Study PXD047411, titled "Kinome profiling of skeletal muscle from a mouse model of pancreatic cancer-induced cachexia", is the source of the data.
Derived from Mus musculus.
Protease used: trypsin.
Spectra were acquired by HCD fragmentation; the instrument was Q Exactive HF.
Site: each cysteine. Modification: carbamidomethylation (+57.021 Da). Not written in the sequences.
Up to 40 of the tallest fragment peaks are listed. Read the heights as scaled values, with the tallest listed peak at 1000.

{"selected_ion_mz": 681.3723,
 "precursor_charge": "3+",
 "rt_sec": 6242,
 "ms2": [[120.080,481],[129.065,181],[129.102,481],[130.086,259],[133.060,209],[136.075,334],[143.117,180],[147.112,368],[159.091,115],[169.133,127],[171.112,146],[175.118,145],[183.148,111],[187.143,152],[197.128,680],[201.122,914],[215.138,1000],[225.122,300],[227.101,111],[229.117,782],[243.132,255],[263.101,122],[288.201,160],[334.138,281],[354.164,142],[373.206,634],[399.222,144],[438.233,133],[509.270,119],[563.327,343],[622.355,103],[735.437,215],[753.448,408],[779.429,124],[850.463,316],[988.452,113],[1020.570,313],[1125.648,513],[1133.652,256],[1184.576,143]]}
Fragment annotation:
y1+ +K 147.112
y3+ +PE 373.206
y10+ 1125.648
y10++ 563.327
y14++ 779.429
b2+ +EI 243.132
y1-H2O+ 129.102
y1-NH3+ 130.086
b2-H2O+ 225.122
b3-H2O+ 354.164
a2+ 215.138
int DFA 334.138
imm F 120.080
Potential peptides: {"EIELDFAVPLKDVTVPEK": "highly likely, 90%"}
PTMs: none; Elemental formula: C94H152N20O30; Mass error: -1.6 ppm; Protein: Titin (Ttn, A2ASS6); Residues: 13272-13289; Residues the ladder does not order: E1-I2, E3-L4, D5-V8, P9-V15, P16-E17
Probable co-eluting peptide: VELGIDLLAYGAK, charge 2, m/z 681.38; its peaks: b2+ 229.117, b4+ 399.222, y4+ 438.233, y5+ 509.270, y6+ 622.355, y7+ 735.437, y8+ 850.463, y10+ 1020.570, y11+ 1133.652